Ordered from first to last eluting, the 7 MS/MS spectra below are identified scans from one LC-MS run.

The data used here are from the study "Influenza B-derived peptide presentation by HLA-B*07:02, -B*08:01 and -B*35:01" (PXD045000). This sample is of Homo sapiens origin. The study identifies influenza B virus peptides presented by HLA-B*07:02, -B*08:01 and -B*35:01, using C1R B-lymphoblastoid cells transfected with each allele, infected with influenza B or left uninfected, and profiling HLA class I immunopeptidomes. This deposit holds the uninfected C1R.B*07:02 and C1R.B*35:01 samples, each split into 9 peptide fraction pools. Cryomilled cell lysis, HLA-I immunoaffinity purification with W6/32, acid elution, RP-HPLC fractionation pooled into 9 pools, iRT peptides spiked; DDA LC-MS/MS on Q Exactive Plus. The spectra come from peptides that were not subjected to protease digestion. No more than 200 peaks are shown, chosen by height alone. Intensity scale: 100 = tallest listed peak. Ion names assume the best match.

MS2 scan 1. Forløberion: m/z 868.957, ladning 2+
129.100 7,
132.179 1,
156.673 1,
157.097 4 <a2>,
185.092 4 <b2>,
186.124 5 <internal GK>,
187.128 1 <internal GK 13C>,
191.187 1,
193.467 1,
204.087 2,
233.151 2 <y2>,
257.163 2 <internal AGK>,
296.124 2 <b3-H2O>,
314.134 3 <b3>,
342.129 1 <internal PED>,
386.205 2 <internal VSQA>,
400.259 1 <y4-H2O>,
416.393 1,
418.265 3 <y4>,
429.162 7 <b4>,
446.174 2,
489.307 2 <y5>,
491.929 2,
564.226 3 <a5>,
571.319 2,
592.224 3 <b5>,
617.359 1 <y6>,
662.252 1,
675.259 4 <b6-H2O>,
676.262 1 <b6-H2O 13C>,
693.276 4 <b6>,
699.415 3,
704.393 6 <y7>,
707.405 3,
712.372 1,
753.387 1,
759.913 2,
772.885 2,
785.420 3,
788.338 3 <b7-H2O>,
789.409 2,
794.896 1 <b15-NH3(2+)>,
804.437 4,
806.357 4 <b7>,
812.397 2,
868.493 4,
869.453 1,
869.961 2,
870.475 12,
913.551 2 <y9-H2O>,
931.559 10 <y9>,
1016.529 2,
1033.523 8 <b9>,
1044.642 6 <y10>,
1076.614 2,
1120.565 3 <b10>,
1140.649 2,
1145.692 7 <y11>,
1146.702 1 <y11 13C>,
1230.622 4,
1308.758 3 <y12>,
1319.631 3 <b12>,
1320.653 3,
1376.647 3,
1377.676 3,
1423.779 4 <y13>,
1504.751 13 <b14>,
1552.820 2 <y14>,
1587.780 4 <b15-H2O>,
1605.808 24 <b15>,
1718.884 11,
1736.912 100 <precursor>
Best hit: SPEDYTLKVSQAGKTL
Estimated probability: 0.99
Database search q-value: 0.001
Protein: Cathepsin D (CTSD, P07339)

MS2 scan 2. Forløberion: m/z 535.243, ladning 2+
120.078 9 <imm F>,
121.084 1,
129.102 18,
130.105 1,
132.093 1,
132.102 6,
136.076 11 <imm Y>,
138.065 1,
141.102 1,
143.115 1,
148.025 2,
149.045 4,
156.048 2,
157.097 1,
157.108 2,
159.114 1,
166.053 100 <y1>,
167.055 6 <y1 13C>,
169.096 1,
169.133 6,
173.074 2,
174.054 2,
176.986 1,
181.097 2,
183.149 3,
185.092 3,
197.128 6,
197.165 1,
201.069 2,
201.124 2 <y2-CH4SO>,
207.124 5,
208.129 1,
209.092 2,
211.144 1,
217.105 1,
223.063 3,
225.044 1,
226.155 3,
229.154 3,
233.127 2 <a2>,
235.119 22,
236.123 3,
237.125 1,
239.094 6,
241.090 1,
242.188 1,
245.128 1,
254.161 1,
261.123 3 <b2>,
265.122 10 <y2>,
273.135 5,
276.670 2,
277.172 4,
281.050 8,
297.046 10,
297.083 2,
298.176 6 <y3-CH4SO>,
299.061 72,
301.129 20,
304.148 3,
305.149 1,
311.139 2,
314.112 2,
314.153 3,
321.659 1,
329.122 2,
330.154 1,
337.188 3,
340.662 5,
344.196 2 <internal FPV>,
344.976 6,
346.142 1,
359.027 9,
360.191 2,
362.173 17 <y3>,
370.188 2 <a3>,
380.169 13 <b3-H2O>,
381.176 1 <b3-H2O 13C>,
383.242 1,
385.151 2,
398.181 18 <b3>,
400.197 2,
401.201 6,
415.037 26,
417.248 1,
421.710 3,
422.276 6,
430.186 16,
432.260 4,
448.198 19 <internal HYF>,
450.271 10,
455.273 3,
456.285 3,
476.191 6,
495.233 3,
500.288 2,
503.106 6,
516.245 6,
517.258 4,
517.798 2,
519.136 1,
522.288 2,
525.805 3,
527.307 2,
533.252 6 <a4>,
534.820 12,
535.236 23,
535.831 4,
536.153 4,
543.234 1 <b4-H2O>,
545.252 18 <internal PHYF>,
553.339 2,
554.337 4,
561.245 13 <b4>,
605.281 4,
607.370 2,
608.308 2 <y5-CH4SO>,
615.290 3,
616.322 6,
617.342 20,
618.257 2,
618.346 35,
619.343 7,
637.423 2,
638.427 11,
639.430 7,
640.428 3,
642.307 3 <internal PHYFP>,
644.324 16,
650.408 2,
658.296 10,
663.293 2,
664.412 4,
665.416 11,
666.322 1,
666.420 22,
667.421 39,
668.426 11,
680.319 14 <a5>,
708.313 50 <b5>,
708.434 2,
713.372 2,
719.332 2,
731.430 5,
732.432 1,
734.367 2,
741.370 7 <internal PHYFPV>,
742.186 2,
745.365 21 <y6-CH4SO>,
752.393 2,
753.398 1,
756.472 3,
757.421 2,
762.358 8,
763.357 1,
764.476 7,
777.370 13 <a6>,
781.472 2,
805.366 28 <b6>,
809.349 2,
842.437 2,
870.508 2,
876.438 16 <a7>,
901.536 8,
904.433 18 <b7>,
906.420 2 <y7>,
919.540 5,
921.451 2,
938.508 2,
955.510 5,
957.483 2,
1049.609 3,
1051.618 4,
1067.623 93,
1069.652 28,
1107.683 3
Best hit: YPHYFPVM[Oxidation]
Estimated probability: 0.99
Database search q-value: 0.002
Protein: Neurolysin, mitochondrial (NLN, Q9BYT8)

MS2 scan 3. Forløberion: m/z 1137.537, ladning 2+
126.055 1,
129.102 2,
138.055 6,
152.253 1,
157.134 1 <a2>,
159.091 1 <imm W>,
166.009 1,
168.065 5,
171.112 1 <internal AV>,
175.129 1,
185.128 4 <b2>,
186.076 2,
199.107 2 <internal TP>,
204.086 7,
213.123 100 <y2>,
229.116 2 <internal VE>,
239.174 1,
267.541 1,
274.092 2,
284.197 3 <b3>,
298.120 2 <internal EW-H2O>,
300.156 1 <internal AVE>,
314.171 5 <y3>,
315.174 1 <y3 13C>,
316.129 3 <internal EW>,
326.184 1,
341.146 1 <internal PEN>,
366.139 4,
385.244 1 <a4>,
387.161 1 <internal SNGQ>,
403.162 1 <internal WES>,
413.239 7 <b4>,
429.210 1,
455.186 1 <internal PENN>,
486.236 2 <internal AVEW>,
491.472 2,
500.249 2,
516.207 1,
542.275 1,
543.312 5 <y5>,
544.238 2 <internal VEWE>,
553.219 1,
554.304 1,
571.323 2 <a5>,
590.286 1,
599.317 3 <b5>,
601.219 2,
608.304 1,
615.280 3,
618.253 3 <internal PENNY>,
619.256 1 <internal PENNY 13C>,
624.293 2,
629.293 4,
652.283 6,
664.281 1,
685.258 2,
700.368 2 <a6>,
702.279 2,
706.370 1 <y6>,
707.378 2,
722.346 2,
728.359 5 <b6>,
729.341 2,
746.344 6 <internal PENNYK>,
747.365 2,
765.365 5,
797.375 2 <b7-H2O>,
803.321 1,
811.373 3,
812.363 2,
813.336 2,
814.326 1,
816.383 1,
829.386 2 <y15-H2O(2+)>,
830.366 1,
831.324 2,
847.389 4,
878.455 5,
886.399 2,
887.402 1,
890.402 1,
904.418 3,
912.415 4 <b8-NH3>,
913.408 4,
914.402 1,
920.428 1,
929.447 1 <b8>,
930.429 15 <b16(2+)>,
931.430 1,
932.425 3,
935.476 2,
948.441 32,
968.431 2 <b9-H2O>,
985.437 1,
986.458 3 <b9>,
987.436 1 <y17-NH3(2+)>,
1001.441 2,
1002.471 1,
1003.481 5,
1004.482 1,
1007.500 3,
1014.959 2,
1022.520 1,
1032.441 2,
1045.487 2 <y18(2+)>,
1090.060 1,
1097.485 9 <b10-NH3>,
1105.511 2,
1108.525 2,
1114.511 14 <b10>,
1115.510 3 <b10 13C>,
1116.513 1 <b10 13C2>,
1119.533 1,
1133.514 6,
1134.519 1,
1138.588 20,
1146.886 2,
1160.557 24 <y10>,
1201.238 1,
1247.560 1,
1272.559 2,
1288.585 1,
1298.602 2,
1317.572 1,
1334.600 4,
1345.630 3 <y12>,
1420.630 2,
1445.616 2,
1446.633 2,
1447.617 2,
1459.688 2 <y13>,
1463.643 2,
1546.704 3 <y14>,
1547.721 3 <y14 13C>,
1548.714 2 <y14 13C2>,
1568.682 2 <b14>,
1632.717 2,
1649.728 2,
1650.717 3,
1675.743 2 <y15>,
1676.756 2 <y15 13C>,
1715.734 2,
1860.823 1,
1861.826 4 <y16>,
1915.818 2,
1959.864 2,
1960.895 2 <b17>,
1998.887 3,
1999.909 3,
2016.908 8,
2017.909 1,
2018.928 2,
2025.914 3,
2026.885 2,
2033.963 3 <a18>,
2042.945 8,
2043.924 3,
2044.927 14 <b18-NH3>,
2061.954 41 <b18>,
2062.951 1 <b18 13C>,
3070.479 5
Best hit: IAVEWESNGQPENNYKTTPP
Estimated probability: 0.99
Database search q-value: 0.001

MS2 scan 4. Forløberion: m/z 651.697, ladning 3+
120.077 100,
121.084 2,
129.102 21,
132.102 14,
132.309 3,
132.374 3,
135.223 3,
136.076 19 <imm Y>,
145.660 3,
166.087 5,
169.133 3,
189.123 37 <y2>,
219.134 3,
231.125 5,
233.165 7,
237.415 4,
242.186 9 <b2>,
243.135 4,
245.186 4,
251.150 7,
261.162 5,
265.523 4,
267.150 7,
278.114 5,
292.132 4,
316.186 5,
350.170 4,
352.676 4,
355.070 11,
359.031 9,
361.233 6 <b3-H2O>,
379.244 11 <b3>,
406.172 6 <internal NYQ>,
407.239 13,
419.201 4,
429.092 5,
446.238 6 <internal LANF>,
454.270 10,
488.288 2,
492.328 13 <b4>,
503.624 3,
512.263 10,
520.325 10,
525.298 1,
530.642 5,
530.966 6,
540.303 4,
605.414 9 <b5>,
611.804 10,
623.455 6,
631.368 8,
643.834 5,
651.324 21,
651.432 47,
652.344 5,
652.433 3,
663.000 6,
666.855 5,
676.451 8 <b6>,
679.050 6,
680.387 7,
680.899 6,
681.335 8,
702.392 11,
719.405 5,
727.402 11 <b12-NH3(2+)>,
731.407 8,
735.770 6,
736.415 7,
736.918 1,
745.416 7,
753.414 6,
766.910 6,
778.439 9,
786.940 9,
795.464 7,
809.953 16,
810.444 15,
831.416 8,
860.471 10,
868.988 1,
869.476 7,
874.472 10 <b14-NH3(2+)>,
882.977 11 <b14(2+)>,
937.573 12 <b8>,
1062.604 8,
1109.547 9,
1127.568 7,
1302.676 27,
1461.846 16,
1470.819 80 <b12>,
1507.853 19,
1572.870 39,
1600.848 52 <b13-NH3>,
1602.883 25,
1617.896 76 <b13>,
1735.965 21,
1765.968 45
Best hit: IKHILANFKNYQFFIG
Estimated probability: 0.99
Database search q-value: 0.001
Protein: Translationally-controlled tumor protein (TPT1, P13693)

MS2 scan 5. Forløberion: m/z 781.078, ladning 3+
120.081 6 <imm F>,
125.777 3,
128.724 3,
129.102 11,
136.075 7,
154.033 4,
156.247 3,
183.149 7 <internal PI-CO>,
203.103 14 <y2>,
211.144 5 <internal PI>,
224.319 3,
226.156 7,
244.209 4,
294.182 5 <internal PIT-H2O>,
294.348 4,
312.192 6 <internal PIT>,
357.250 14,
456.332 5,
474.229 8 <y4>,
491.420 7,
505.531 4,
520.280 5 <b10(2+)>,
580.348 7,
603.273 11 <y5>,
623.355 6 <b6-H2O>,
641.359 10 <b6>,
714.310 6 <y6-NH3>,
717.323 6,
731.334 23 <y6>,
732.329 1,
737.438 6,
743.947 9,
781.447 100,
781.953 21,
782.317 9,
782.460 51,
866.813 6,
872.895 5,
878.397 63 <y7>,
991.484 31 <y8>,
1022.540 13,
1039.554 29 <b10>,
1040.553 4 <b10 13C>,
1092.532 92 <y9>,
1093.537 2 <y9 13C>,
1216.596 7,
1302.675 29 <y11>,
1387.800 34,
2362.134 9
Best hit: ENGKLVINGNPITIFQERDPS
Estimated probability: 0.90
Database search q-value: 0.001
Protein: Glyceraldehyde-3-phosphate dehydrogenase (GAPDH, P04406)

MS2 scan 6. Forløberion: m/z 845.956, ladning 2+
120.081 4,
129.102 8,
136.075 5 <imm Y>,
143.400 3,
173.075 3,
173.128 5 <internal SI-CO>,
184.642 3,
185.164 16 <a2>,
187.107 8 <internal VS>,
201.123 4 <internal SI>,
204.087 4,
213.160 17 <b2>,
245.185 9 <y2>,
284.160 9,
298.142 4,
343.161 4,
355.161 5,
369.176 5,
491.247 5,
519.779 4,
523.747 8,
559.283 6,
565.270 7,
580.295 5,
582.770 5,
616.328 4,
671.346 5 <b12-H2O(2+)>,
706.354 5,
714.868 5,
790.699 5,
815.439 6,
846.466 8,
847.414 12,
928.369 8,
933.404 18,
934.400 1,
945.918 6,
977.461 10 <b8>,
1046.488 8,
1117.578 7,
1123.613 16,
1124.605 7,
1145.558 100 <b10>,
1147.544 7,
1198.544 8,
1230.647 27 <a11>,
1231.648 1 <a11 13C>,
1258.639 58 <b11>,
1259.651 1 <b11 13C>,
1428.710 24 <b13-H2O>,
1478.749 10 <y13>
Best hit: IVSDYQRDPAITSIL
Estimated probability: 0.90
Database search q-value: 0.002
Protein: Carboxypeptidase A4 (CPA4, Q9UI42)

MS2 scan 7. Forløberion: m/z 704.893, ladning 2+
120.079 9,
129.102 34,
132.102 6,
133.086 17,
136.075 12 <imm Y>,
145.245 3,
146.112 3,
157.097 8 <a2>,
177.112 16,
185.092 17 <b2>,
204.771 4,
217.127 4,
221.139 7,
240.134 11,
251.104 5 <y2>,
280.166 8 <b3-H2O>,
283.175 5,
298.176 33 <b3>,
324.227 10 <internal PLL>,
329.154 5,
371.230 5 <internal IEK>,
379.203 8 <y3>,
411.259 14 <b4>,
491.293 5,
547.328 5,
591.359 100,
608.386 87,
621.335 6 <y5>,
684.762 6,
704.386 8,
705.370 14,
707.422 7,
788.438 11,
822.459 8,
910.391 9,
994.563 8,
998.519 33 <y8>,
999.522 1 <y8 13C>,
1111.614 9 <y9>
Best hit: SPLLYTLIEKTM
Estimated probability: 0.99
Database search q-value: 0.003
Protein: Transferrin receptor protein 1 (TFRC, P02786)